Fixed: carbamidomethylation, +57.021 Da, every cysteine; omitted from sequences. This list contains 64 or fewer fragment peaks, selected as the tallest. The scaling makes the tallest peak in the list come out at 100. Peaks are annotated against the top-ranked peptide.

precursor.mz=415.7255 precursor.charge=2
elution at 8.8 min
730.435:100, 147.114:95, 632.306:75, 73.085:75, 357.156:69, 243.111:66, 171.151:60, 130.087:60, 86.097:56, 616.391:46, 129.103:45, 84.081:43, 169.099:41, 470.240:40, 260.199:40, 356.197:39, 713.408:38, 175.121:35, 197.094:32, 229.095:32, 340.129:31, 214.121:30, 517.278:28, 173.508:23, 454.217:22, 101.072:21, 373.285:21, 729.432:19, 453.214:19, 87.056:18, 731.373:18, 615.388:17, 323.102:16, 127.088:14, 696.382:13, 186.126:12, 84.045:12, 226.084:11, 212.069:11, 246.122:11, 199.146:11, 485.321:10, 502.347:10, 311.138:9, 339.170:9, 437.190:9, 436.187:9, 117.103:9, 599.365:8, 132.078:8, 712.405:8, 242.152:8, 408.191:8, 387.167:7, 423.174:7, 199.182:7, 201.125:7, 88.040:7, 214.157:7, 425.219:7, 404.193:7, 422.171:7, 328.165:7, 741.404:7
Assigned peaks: 175.12: y1 +R, 404.19: y3 +ND, 517.28: y4 +I, 632.31: y5 +D, 731.37: y6 +V, 199.15: b2 +VV, 387.17: y3-NH3, 171.15: a2, 86.10: immonium L/I, 87.06: immonium N, 88.04: immonium D
Matches: {"VVDINDR": "99%"}
PTMs: none
Formula: C34H59N11O13
Precursor mass error: +8.5 ppm
Cleavages seen: 5 of 6
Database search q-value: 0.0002
Precursor neutral mass: 829.436 Da
Likely co-fragmented peptide: VNNQLIK, charge 2, m/z 414.75; its peaks: 147.11: y1, 214.12: b2, 260.20: y2, 328.17: b3, 373.29: y3, 615.39: y5, 729.43: y6

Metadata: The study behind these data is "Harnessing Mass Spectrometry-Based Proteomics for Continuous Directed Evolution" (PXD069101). The sample was prepared from Saccharomyces cerevisiae. The sample: method: nano C18 LC, Orbitrap Fusion DDA, label-free. Enzymatic digestion was performed using trypsin. MS2 fragmentation method: HCD.